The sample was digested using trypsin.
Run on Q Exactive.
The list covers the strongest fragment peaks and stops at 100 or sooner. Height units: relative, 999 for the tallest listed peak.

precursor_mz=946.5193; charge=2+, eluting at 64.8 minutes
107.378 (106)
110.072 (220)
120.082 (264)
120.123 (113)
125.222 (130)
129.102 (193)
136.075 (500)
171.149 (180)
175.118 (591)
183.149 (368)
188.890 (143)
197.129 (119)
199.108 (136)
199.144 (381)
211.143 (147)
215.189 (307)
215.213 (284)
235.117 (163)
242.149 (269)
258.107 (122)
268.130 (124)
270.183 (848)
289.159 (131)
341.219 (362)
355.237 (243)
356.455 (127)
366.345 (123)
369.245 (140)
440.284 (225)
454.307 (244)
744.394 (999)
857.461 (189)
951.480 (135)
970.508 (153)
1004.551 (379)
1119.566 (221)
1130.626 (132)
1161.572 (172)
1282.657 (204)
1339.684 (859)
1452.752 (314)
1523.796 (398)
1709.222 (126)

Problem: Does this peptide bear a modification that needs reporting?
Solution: No.

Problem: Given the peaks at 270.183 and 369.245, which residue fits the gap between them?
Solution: The interval measures 99.062 and matches valine (V), residue mass 99.068.

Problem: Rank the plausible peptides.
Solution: {"VVAVALGYDFLPGTTVNR": "almost certain"}

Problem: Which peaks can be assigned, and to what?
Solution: 175.118 is y_1; 289.159 is y_2; 744.394 is y_7; 1004.551 is y_9; 1119.566 is y_10; 1282.657 is y_11; 1339.684 is y_12; 1452.752 is y_13; 1523.796 is y_14; 199.144 is b_2; 270.183 is b_3; 369.245 is b_4; 440.284 is b_5; 1130.626 is b_11-H2O; 171.149 is a_2; 183.149 is int LP-CO; 211.143 is int LP; 242.149 is int AVA; 341.219 is int VAVA; 120.082 is Imm-F; 136.075 is Imm-Y

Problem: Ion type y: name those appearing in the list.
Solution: y1, y2, y7, y9, y10, y11, y12, y13 and y14.

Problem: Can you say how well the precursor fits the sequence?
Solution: By calculation the m/z is 946.5175, which means an error of +2.0 ppm.

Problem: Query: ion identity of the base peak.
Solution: The ion observed at m/z 744.394 is y_7. It represents the last 7 residues (PGTTVNR), charge 1+.

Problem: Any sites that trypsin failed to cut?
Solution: Zero missed sites.